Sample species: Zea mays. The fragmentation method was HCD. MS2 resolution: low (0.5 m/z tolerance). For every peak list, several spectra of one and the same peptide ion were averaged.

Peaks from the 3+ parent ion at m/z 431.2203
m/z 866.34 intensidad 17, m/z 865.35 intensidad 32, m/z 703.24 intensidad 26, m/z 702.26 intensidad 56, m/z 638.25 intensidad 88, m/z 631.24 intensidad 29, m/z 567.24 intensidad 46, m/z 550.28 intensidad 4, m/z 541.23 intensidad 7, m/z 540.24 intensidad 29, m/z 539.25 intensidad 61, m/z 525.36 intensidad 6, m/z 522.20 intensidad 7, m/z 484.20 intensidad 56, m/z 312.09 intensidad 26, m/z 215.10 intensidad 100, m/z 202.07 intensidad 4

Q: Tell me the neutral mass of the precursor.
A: M = (m/z − 1.00728) × 3 = 1290.639 Da.

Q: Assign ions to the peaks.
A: y2 +HR = 312.09 | y4 +TA = 484.20 | y5 +M[+15.9949] = 631.24 | y6 +A = 702.26 | y7 +Y = 865.35 | y9++ +AL = 525.36 | b10-H2O++ = 550.28 | a2 = 215.10 | y6 13C = 703.24 | y7 13C = 866.34

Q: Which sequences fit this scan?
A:
1) LEALYAM[+15.9949]TAHR (confident)

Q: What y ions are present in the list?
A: y2, y4, y5, y6, y7 and y9.

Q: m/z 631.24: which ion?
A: mz=631.24; ion=y5; description=the last 5 residues (MTAHR), charge 1+

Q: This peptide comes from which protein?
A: Eukaryotic translation initiation factor 3 subunit A (TIF3A1, Q9XHR2), residues 171 to 181.